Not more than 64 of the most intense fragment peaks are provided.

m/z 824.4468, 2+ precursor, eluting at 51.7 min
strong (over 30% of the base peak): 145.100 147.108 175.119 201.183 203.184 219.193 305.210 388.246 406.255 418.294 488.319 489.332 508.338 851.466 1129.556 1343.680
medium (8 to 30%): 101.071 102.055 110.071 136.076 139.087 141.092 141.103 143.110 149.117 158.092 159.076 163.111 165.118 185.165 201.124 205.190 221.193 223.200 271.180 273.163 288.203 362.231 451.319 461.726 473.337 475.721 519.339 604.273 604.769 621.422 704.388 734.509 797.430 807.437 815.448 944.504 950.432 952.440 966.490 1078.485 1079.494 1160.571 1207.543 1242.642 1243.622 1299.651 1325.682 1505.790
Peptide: (itraq8)-TIYDFTDTVIR
ID confidence: secure, 99%
Modifications: an iTRAQ 8-plex tag on the N-terminus
Elemental formula: C68[13C]7H118N17[15N]O23
Monoisotopic mass: 1646.8822 Da
Precursor error: -1.9 ppm
Intensity explained: 35%
Cleavages seen: 8 of 10
Precursor neutral mass: 1646.879 Da
Order taken from the database: T6-D7, T8-V9
Fragment annotation: Imm-Y = 136.076 | y1-NH3 = 158.092 | y1 = 175.119 | y2-NH3 = 271.180 | y2 = 288.203 | whole tag = 305.210 | b1 = 406.255 | y4 = 488.319 | b2 = 519.339 | y6 = 704.388 | b4 = 797.430 | precursor-H2O^2+ = 815.448 | y7 = 851.466 | b5 = 944.504 | y8 = 966.490 | y9 = 1129.556 | b7 = 1160.571 | y10 = 1242.642 | b8-H2O = 1243.622

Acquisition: The sample analysed here came from Capra hircus. Recorded for this sample: strain: Anhui white goat; material: ovary; itraq mix: prepubertal and pubertal ovaries. Proteins were subjected to digestion with trypsin. Instrument | Q Exactive HF.